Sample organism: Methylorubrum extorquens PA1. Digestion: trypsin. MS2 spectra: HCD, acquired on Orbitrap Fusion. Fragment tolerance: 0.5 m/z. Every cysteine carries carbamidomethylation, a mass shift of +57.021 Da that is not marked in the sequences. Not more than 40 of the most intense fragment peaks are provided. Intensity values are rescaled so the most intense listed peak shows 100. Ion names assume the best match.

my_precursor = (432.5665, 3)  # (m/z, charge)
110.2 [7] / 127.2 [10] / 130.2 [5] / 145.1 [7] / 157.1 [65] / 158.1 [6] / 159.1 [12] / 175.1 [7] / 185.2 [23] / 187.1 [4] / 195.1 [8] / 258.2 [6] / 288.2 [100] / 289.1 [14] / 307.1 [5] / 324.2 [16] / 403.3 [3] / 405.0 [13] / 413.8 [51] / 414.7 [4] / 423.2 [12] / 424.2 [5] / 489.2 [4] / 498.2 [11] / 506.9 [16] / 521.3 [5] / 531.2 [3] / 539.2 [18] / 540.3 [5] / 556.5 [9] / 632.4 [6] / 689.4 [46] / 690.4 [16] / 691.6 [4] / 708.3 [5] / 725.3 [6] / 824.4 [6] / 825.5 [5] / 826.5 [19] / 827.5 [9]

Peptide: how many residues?
Residues: 11.

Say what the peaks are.
immonium H at 110.2, a2 or y1-H2O at 157.1, immonium W at 159.1, y1 at 175.1, b2 at 185.2, y2 at 288.2, y3 at 403.3, y7-H2O^2 at 405.0, y7^2 at 413.8, y8^2 at 506.9, y4 at 531.2, y9^2 at 556.5, y5 at 632.4, y6 at 689.4, y6 M+1 at 690.4, y7 at 826.5, y7 M+1 at 827.5

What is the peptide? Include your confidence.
{"ALVWHGTQDIR": 0.99}

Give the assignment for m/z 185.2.
The signal at m/z 185.2 is annotated b2: the first 2 residues (AL), charge 1+.